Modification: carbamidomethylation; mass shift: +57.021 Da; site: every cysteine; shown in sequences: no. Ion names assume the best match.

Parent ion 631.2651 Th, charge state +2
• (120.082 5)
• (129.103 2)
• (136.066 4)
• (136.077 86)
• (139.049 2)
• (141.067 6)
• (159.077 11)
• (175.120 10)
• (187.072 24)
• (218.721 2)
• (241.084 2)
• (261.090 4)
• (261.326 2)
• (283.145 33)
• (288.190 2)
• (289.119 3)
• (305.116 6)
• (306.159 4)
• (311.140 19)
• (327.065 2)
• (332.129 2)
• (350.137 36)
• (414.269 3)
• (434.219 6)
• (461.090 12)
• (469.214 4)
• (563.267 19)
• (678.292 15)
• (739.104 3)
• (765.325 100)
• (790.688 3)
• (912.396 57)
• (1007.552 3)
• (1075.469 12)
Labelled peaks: 175.120 y1 +R, 306.159 y2 +M, 434.219 y3 +Q, 563.267 y4 +E, 678.292 y5 +D, 765.325 y6 +S, 912.396 y7 +F, 1075.469 y8 +Y, 187.072 b2 +GE, 350.137 b3 +Y, 332.129 b3-H2O, 159.077 a2, 283.145 internal YF-CO, 311.140 internal YF, 120.082 F immonium, 136.077 Y immonium
Peptide call: GEYFSDEQMR (confident, 99%)
Matched intensity: 87%; Bond coverage: 8 of 9; Organism: Homo sapiens

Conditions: The sample derives from Homo sapiens. Fragment ions were generated by HCD.